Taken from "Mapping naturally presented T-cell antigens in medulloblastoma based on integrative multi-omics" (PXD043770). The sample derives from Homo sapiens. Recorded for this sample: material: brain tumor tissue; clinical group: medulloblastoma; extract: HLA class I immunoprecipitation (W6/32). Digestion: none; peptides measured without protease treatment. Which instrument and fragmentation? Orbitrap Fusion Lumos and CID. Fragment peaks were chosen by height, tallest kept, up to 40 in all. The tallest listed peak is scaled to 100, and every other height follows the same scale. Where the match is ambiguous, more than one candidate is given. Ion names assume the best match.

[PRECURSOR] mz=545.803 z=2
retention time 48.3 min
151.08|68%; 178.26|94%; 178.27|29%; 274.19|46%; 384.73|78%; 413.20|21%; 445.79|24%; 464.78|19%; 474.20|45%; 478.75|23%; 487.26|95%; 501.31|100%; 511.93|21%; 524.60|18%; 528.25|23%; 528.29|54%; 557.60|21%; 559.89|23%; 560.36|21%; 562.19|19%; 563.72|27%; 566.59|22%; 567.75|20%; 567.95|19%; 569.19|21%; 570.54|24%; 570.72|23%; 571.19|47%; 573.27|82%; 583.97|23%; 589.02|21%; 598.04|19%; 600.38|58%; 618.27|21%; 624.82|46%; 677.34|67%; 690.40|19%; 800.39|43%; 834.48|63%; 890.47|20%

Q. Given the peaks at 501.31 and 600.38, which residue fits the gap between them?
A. Gap of 99.07 observed, consistent with residue mass 99.07 for valine (V).

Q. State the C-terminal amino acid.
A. That is valine (V).

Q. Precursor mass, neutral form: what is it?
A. Subtract 1.00728 from the m/z and multiply the result by 2: 1089.591 Da.

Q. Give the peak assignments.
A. [(274.19, "y2"), (474.20, "b4-NH3"), (478.75, "b8-NH3^2"), (487.26, "b8^2"), (501.31, "y4"), (573.27, "b5-NH3"), (600.38, "y5"), (800.39, "b7-NH3"), (834.48, "y7")]

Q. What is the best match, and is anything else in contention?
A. QQSFVQVRV
Probability: 99%